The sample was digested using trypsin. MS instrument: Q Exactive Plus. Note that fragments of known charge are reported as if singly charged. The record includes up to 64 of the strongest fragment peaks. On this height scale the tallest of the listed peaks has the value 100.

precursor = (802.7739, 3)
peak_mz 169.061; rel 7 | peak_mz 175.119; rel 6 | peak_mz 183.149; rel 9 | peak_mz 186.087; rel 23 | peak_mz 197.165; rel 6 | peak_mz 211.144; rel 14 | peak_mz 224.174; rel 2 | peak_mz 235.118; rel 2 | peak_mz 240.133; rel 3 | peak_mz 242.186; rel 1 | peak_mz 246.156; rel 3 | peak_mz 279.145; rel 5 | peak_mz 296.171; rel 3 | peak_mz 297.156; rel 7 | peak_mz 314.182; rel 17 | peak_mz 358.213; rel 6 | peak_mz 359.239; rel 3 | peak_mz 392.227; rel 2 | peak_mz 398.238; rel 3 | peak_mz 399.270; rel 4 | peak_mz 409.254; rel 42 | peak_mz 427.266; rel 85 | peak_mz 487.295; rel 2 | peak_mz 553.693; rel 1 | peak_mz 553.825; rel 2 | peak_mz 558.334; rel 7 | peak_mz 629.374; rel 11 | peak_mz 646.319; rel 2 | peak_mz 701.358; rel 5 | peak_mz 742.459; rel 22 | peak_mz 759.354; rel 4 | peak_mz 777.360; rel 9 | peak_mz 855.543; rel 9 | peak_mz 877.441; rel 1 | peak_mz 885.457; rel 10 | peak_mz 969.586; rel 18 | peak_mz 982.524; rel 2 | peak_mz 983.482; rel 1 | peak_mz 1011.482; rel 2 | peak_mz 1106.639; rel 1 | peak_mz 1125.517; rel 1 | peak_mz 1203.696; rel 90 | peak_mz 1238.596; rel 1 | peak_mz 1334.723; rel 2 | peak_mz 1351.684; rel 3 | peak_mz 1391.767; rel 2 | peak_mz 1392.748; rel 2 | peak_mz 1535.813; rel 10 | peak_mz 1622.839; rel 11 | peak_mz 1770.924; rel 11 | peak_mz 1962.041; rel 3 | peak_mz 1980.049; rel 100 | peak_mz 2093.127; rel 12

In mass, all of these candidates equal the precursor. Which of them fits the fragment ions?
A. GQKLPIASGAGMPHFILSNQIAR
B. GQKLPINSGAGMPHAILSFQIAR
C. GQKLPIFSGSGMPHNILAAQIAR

Candidate C: GQKLPIFSGSGMPHNILAAQIAR.

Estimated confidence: 0.99
Fragment annotation: y19 = 1980.05, y11 = 1203.70, b4 = 427.27, b4-H2O = 409.25, b2 = 186.09, y7 = 742.46, y9 = 969.59, b3 = 314.18, int LP = 211.14, y20 = 2093.13, y6 = 629.37, y16 = 1622.84, y15 = 1535.81, y17++ = 885.46, int LP-CO = 183.15, y8 = 855.54, b3-NH3 = 297.16, y5 = 558.33, b2-NH3 = 169.06, y1 = 175.12, int PIF = 358.21, a4 = 399.27, b3-H2O = 296.17, y19-H2O = 1962.04, y2 = 246.16, y3 = 359.24, y12 = 1334.72, y4 = 487.30, y13 = 1391.77, int PH = 235.12, y10++ = 553.83, int KL = 242.19, y10 = 1106.64